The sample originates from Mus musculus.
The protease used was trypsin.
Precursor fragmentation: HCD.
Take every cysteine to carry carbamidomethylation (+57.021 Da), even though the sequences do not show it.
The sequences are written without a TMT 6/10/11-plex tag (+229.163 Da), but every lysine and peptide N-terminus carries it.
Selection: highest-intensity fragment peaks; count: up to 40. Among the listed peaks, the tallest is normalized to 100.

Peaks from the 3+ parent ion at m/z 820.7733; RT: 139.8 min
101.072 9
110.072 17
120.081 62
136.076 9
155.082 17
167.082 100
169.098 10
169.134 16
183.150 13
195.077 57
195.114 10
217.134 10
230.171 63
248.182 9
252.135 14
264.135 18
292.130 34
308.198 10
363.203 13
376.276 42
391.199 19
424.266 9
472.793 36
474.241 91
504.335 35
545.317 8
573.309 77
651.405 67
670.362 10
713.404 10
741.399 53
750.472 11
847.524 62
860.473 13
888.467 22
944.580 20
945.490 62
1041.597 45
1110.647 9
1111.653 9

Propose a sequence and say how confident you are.
#1 EDVPAFGPPLPS[+79.9663]PPVFQK (0.99)

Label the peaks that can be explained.
imm. Q = 101.072, imm. F = 120.081, int(GP) = 155.082, int(PA) = 169.098, int(PP) = 195.114, intact tag = 230.171, int(GPP) = 252.135, int(PPL) = 308.198, y1 = 376.276, y5++ = 424.266, y6++ = 472.793, b2 = 474.241, y2 = 504.335, a3 = 545.317, b3 = 573.309, y3 = 651.405, b4 = 670.362, a5 = 713.404, b5 = 741.399, y4 = 750.472, y5 = 847.524, a6 = 860.473, b6 = 888.467, y6 = 944.580, b7 = 945.490, y8-H3PO4 = 1110.647, y8-H3PO4 iso1 = 1111.653

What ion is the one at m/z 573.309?
The annotation at m/z 573.309 is b3, which stands for the first 3 residues (EDV), charge 1+.

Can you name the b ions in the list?
b2, b3, b4, b5, b6 and b7.

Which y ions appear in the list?
y1, y2, y3, y4, y5 and y6.

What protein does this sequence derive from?
Rap1 GTPase-activating protein 2 (Rap1gap2, Q5SVL6), residues 388 to 405.